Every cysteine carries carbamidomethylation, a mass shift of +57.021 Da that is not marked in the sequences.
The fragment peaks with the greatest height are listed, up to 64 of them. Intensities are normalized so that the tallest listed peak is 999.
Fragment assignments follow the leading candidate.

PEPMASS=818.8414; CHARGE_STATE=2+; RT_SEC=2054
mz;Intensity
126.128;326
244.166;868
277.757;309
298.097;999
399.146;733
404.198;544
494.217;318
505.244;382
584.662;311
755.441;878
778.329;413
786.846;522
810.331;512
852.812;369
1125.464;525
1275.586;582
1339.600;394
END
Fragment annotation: 244.166 = y2; 298.097 = b2; 399.146 = b3; 404.198 = y3; 494.217 = b4-H2O; 505.244 = y4; 786.846 = precursor-CH4SO^2+; 810.331 = precursor-NH3^2+; 1125.464 = y9; 1275.586 = y11-CH4SO; 1339.600 = y11
Peptide call: CHTIM[Oxidation]NCAQTCPK
Estimated probability: 99%
Modifications: oxidation on M5
Calculated mass: 1635.6626 Da
Backbone bonds with an ion: 6 of 12
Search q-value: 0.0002
Observed mass: 1635.668 Da

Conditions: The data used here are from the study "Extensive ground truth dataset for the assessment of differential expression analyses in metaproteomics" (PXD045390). Protein digestion was performed with trypsin. Mass spectrometer Orbitrap Exploris 480, fragmentation HCD.